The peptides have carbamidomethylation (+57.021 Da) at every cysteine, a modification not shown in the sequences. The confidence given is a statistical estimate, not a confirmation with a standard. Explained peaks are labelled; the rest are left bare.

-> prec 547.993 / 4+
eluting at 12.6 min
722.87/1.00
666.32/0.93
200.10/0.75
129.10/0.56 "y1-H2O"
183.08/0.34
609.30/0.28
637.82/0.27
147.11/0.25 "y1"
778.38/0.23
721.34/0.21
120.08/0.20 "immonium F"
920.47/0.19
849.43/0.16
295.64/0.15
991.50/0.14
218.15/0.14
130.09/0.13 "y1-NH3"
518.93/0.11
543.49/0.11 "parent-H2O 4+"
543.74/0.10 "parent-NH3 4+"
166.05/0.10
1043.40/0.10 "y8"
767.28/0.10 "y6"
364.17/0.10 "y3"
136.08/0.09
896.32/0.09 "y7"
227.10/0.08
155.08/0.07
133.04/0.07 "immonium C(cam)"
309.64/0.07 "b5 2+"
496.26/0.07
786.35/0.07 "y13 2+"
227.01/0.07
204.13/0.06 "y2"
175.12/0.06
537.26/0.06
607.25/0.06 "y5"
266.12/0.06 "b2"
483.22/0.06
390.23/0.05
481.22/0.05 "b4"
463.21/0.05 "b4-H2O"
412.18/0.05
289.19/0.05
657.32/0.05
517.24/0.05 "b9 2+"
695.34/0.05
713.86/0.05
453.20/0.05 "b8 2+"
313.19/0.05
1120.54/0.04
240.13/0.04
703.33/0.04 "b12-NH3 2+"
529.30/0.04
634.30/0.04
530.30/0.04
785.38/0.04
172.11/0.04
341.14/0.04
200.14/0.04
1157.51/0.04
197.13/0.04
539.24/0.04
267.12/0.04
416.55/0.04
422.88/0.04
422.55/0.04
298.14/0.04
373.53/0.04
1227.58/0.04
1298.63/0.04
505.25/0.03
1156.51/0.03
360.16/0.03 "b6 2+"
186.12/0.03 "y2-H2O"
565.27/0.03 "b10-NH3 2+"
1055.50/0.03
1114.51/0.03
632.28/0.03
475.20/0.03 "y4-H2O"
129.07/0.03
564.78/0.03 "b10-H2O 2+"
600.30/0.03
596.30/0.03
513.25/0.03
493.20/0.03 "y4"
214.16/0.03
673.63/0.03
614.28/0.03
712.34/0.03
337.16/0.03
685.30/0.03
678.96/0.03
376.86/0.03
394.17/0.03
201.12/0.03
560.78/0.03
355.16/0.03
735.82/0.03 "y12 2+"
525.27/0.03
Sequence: HQNTHTGEKLFECNECGK (99%)
PTMs: only the fixed ones; Elemental formula: C89H137N29O32S2; Bonds covered: 14 of 17; Protein match: Zinc finger protein OZF (ZNF146, Q15072); Measured neutral mass: 2187.943 Da; Stretches of unproven order: H1-Q2, N3-T4, G7-E8
Looks chimeric with: AQLGGPEAAKSDETAAK/3 at m/z 548.61, with 200.10 b2, 218.15 y2, 289.19 y3, 313.19 b3, 390.23 y4, 634.30 y6, 721.34 y7, 849.43 y8, 920.47 y9, 991.50 y10, 1120.54 y11

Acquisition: Origin (species): Homo sapiens. The sample was digested using trypsin. Setup: Orbitrap Exploris 480, HCD.